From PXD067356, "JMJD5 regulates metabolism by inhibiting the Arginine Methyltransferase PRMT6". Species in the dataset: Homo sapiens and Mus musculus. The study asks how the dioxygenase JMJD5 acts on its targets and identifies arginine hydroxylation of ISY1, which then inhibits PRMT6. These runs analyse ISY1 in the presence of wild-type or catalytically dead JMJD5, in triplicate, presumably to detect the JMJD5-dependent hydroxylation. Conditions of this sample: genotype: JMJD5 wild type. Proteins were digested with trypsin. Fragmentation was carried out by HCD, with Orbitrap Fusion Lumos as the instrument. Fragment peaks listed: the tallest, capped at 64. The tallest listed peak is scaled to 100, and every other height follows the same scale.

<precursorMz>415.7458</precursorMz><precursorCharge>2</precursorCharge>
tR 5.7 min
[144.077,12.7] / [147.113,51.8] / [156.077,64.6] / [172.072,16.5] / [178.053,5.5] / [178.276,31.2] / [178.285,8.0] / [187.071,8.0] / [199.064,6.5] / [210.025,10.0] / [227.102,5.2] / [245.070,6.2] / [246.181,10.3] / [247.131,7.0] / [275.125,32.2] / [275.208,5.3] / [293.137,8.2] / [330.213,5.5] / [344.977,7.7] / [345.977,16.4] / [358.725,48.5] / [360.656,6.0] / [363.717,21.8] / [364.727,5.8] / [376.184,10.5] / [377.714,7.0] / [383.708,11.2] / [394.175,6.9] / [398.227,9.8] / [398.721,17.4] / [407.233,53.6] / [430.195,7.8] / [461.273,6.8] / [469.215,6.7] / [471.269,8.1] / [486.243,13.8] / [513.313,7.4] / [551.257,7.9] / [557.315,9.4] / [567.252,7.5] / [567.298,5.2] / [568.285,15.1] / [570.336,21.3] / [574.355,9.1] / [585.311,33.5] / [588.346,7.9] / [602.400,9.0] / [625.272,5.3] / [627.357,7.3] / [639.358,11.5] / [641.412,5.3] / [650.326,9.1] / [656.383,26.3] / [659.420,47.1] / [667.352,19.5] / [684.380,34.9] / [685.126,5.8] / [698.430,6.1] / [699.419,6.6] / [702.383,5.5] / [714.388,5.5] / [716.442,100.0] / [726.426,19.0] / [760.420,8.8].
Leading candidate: NGGTRVVK [secure, 99%]
Modifications: none | Formula: C34H63N13O11 | Theoretical neutral mass: 829.4770 Da | Precursor mass error: +0.1 ppm | Share of listed intensity explained: 53% | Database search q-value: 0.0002 | Residues whose order the peaks leave open: T4-R5
Explained peaks: y1 (147.113); y2 (246.181); y5 (602.400); y6 (659.420); y6++ (330.213); y7 (716.442); y7++ (358.725); b2 (172.072); b5 (486.243); b6 (585.311); b7 (684.380); y6-H2O (641.412); y7-H2O (698.430); y7-NH3 (699.419); b5-NH3 (469.215); b6-H2O (567.298); b6-NH3 (568.285); b7-NH3 (667.352); a2 (144.077); a6 (557.315); a7 (656.383); p-NH3++ (407.233)